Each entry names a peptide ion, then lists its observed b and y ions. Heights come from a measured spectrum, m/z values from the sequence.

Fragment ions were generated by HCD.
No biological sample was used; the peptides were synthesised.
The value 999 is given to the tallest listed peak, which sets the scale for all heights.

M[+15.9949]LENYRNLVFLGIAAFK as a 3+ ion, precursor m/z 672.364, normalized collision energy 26
147.11 49 y1
261.13 172 b2
294.18 64 y2
360.23 45 y7++
365.22 58 y3
390.17 78 b3
412.19 22 b6++
433.76 90 y8++
436.26 80 y4
469.21 297 b7++
483.29 11 y9++
504.21 20 b4
525.76 807 b8++
549.34 62 y5
575.29 422 b9++
606.36 716 y6
648.82 229 b10++
667.28 9 b5
674.91 62 y12++
705.37 56 b11++
719.45 384 y7
733.88 58 b12++
756.44 68 y13++
813.46 249 y14++
823.38 19 b6
825.94 14 b14++
861.46 9 b15++
866.51 999 y8
877.98 620 y15++
934.53 136 y16++
937.42 109 b7
965.58 207 y9
1050.50 200 b8
1078.67 14 y10
1149.57 183 b9
1192.71 9 y11
1296.64 58 b10

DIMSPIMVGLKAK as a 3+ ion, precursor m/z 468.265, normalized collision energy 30
147.11 66 y1
218.15 70 y2
229.12 355 b2
308.21 23 y6++
346.24 83 y3
360.16 29 b3
373.73 29 y7++
430.28 39 y8++
447.19 33 b4
459.33 48 y4
478.80 999 y9++
516.35 423 y5
522.32 333 y10++
544.24 9 b5
587.84 116 y11++
615.42 396 y6
657.33 27 b6
746.46 724 y7
859.54 174 y8
956.60 251 y9
1043.63 63 y10

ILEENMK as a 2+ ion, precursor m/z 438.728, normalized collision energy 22
147.11 39 y1
227.18 286 b2
382.19 44 y6++
392.20 72 y3
521.24 69 y4
650.28 999 y5
763.37 502 y6

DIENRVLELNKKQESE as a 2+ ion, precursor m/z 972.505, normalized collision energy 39
148.06 270 y1
229.12 348 b2
235.09 345 y2
358.16 169 b3
472.20 58 b4
492.19 74 y4
620.29 302 y5
628.30 540 b5
726.91 72 b12++
727.37 256 b6
748.38 91 y6
790.94 164 b13++
840.46 337 b7
862.43 39 y7
969.50 999 b8
1082.58 279 b9
1196.63 345 b10
1324.72 279 b11
1452.82 57 b12

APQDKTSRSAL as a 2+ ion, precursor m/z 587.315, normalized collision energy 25
169.10 73 b2
297.16 31 b3
412.18 205 b4
442.73 73 b8++
446.27 21 y4
486.25 96 b9++
503.27 292 y9++
521.77 514 b10++
533.30 95 y5
540.28 126 b5
551.80 999 y10++
634.35 296 y6
641.33 52 b6
762.45 245 y7
877.47 229 y8
884.46 36 b8
1005.53 177 y9

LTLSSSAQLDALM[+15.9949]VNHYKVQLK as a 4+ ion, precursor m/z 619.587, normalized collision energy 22
147.11 7 y1
215.14 573 b2
328.22 16 b3
415.26 51 b4
463.60 15 y11+++
487.27 32 y12+++
502.29 11 b5
515.30 13 y8++
525.62 55 y13+++
563.31 101 y14+++
564.83 26 y9++
589.32 27 b6
606.00 57 y15+++
629.68 33 y16+++
638.35 100 y10++
658.69 87 y17+++
660.36 32 b7
687.70 195 y18+++
694.89 134 y11++
716.71 449 y19+++
730.41 157 y12++
739.38 7 b20+++
754.40 999 y20+++
777.08 7 b21+++
787.92 448 y13++
788.09 171 y21+++
788.41 646 b8
844.46 250 y14++
901.50 7 b9
908.49 85 y15++
944.01 42 y16++
987.53 34 y17++
1016.53 9 b10
1031.04 56 y18++
1074.56 61 y19++
1087.56 10 b11

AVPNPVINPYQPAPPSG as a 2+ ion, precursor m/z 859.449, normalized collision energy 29
163.07 9 y2
171.11 7 b2
260.12 132 y3
268.17 7 b3
357.18 999 y4
428.21 11 y5
525.27 97 y6
578.33 16 b6
653.33 26 y7
691.41 45 b7
805.46 42 b8
913.44 26 y9
1027.48 23 y10
1065.57 14 b10
1193.63 46 b11
1361.72 75 b13